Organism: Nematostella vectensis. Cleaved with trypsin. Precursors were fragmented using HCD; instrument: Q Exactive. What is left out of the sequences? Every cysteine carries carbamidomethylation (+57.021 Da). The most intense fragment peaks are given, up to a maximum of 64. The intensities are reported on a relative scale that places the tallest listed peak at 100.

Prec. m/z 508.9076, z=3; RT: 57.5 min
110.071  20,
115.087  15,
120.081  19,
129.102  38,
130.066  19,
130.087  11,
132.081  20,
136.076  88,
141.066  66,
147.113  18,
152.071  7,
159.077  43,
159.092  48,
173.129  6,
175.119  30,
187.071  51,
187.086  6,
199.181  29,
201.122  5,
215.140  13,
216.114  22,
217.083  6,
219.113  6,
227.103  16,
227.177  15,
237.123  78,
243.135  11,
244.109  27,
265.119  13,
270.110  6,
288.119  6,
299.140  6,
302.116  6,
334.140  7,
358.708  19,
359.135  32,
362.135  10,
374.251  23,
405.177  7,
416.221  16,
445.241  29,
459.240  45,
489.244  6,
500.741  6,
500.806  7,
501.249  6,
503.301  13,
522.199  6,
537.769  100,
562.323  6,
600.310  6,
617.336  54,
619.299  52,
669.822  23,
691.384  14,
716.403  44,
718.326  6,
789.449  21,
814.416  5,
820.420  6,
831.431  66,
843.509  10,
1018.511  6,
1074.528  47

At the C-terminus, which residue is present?
Lysine (K).

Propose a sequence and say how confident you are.
ADTYGWDVNEARK
Confidence: 99%

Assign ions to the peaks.
129.102 → y1-H2O
130.087 → y1-NH3
136.076 → Y immonium
147.113 → y1
159.077 → a2
159.092 → W immonium
187.071 → b2
216.114 → int GW-CO
217.083 → int DT
237.123 → int TY-CO
244.109 → int GW
265.119 → int TY
270.110 → b3-H2O
288.119 → b3
302.116 → int WD
358.708 → y6(2+)
359.135 → int GWD
374.251 → y3
416.221 → y7(2+)
500.741 → y8-NH3(2+)
503.301 → y4
522.199 → int YGWD
537.769 → y9(2+)
600.310 → y5-NH3
617.336 → y5
619.299 → y10(2+)
669.822 → y11(2+)
716.403 → y6
718.326 → y12-H2O(2+)
814.416 → y7-NH3
831.431 → y7
1074.528 → y9